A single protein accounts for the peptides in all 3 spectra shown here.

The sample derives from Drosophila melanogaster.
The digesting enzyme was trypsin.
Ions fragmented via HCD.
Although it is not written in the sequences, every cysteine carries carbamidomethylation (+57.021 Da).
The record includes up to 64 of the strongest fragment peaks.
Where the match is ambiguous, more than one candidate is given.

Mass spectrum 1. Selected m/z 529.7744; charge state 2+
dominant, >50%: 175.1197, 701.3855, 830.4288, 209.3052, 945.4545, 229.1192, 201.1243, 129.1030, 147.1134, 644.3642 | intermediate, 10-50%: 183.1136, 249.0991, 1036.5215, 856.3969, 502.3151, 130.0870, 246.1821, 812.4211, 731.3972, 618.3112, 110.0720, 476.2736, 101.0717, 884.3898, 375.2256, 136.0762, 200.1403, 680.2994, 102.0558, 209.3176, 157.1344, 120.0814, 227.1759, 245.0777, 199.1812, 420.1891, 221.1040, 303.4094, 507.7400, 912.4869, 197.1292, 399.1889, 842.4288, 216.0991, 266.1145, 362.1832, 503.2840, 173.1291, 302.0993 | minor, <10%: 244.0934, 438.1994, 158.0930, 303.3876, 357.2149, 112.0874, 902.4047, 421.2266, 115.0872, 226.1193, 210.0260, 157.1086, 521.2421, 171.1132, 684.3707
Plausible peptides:
- LDEGPATEVK (near certain, 99%)
Assigned peaks: 102.06: imm E | 129.10: y1-H2O | 130.09: y1-NH3 | 147.11: y1 | 201.12: a2 | 226.12: int(GPA) | 229.12: b2 | 245.08: int(DE) | 246.18: y2 | 302.10: int(DEG) | 357.21: y3-H2O | 375.23: y3 | 399.19: int(PATE) | 476.27: y4 | 644.36: y6 | 701.39: y7 | 812.42: y8-H2O | 830.43: y8 | 945.45: y9

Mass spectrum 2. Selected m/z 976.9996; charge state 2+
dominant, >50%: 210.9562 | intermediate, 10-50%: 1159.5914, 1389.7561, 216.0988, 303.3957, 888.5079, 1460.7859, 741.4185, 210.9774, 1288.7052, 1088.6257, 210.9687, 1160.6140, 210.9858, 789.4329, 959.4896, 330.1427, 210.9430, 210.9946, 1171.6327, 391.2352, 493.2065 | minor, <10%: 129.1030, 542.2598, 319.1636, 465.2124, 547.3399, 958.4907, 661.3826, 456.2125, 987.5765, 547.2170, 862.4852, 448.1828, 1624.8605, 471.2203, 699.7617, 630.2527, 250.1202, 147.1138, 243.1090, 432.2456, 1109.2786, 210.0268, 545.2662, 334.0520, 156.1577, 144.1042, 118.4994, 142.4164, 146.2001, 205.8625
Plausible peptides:
- TNNYATEATVQVNRPFK (near certain, 99%)
Assigned peaks: 129.10: y1-H2O | 147.11: y1 | 216.10: b2 | 330.14: b3 | 391.24: y3 | 465.21: a4 | 493.21: b4 | 547.22: b5-NH3 | 547.34: y4 | 661.38: y5 | 888.51: y7 | 987.58: y8 | 1088.63: y9 | 1288.71: y11 | 1389.76: y12 | 1460.79: y13

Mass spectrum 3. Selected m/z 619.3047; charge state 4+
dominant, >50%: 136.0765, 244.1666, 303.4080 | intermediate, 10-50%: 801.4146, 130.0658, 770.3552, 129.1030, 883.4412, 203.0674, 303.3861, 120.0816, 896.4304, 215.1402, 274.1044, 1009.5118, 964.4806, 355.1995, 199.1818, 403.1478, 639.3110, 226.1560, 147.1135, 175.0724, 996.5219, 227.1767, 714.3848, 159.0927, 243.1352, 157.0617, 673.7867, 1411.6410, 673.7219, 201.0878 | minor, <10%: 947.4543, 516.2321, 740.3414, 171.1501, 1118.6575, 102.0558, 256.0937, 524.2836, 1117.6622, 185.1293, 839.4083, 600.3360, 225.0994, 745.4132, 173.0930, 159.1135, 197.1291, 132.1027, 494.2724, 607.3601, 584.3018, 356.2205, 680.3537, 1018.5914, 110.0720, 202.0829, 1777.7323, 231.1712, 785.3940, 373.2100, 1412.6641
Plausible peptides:
- SDAELGVSHLWTDVYSNNLEPK (near certain, 99%)
Assigned peaks: 102.06: imm E | 110.07: imm H | 129.10: y1-H2O | 136.08: imm Y | 147.11: y1 | 159.09: imm W | 173.09: int(AE-CO) | 175.07: a2 | 201.09: int(AE) | 202.08: int(SN) | 203.07: b2 | 215.14: int(EL-CO) | 225.10: int(SH) | 226.16: y2-H2O | 243.14: int(EL) | 244.17: y2 | 256.09: b3-H2O | 274.10: b3 | 355.20: y3-H2O | 373.21: y3 | 403.15: b4 | 516.23: b5 | 600.34: y5 | 714.38: y6 | 801.41: y7 | 947.45: y8-NH3 | 964.48: y8

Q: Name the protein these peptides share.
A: Pyruvate dehydrogenase E1 component subunit alpha (Pdha1, Q7KVX1).

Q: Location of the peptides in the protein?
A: TNNYATEATVQVNRPFK (74-90), LDEGPATEVK (94-103), SDAELGVSHLWTDVYSNNLEPK (402-423).

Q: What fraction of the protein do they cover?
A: Coverage = 49/443 residues = 11%.